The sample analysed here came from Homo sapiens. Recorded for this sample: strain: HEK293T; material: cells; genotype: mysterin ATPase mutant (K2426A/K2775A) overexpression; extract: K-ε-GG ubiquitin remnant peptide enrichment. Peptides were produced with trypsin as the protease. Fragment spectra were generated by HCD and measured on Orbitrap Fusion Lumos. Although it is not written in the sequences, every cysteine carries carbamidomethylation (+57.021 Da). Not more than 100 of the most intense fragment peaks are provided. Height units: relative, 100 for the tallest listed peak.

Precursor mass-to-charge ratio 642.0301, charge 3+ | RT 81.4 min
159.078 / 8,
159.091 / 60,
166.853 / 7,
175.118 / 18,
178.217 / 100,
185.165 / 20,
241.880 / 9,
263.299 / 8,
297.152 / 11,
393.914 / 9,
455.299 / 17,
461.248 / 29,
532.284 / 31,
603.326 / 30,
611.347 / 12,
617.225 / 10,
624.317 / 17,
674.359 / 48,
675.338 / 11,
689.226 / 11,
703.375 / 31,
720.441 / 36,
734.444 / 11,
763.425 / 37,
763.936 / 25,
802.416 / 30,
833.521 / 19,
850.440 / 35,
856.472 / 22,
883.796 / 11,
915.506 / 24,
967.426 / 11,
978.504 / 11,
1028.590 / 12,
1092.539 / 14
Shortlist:
* LVWPSAK(gg)LLQAAAGASAR [99%]
Mods: a diglycine remnant of ubiquitin on K7
Formula: C86H142N26O24
Calculated monoisotopic mass: 1923.0690 Da
Backbone bonds with an ion: 10 of 17
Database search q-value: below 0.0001
From protein: MMS19 nucleotide excision repair protein homolog (MMS19, Q96T76)
Organism: Homo sapiens
Order not shown by the fragments: L1-V2, P4-K7, G14-A17
Peak identities: 159.09 = immonium W | 674.36 = y8 | 763.43 = y15(2+) | 532.28 = y6 | 802.42 = y9 | 603.33 = y7 | 461.25 = y5 | 915.51 = y10 | 856.47 = y16(2+) | 185.17 = a2 | 175.12 = y1 | 1028.59 = y11 | 159.08 = internal SA